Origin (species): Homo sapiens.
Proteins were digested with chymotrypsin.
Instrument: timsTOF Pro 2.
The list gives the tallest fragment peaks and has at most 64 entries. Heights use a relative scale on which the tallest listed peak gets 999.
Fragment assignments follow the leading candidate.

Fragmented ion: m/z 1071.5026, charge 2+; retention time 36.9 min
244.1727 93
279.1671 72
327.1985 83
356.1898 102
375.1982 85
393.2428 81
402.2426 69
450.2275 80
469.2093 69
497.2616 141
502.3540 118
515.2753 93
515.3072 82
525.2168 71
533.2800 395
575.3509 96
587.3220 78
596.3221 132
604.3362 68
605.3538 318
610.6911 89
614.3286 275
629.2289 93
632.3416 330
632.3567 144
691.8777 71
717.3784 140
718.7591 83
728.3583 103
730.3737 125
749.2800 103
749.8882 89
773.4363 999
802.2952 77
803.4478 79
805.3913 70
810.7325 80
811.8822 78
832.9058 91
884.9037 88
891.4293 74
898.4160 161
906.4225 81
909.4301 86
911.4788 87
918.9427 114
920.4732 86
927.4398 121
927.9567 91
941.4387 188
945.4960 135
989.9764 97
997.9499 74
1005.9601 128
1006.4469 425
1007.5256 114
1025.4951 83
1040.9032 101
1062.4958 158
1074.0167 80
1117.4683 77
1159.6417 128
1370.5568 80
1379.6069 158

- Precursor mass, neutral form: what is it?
  First m/z − 1.00728, then × 2: 2140.991 Da.

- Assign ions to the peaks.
  605.35 -> y_5, 773.44 -> y_7, 920.47 -> y_8, 1007.53 -> y_9, 1379.61 -> y_12, 805.39 -> y_14^2, 632.34 -> b_7, 891.43 -> b_9, 1006.45 -> b_10, 884.90 -> b_17^2, 941.44 -> b_18^2, 1005.96 -> b_19^2, 587.32 -> y_5-H2O, 614.33 -> b_7-H2O, 1117.47 -> b_11-H2O, 604.34 -> a_7, 1062.50 -> precursor-H2O^2

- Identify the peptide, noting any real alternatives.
  ASSSTVVMQDESFPACKIEL
Assignment confidence: 99%
Runners-up: none

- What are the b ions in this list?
  b7, b9, b10, b17, b18 and b19.

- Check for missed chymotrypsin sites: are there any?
  No.

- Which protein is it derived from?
  Microtubule-associated protein 1B (MAP1B, P46821), residues 2449 to 2468.